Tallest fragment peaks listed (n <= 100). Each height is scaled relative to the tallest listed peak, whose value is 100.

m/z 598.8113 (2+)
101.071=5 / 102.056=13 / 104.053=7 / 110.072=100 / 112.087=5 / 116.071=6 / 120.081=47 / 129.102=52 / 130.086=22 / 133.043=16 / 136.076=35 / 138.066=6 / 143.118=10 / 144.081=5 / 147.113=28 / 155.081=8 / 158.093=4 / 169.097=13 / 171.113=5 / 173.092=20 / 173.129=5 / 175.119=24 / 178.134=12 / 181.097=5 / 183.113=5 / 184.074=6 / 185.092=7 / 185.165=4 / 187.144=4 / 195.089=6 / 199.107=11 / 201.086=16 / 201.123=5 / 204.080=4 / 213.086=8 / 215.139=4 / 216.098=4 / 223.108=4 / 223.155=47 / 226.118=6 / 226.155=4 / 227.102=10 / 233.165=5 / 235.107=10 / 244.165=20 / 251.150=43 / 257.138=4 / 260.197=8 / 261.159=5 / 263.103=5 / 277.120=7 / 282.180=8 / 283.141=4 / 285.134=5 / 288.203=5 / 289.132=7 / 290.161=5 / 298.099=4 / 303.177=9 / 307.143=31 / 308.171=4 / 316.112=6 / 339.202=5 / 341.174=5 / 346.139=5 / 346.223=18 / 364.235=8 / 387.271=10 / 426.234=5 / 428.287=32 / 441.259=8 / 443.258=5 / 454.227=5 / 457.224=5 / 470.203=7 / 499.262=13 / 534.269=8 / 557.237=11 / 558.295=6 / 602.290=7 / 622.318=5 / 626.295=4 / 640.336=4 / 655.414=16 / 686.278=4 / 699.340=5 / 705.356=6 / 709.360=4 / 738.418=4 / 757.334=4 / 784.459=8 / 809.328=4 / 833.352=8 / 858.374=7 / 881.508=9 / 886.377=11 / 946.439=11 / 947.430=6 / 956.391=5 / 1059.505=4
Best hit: AEDPEGGLPALK
Probability: 0.99
PTMs: none
Chemical formula: C52H85N13O19
Calculated mass: 1195.6085 Da
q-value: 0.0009
Residues whose order the peaks leave open: A1-E2, G6-L8, P9-A10
Fragment assignments: 102.056 is E immonium; 129.102 is y1-H2O; 130.086 is y1-NH3; 147.113 is y1; 173.092 is a2; 201.086 is b2; 260.197 is y2; 316.112 is b3; 428.287 is y4; 441.259 is y9++; 655.414 is y7; 784.459 is y8; 881.508 is y9

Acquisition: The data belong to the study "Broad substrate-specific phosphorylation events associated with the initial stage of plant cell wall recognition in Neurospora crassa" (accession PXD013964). This sample is of Neurospora crassa origin. Experimental condition: strain: FGSC 2489; genotype: wild type; medium: Vogel's salts, pre-grown on 2% sucrose; treatment: glucomannodextrins; dose: 2 mM; time: 2 minute. The digesting enzyme was trypsin. The mass spectrometer was Q Exactive.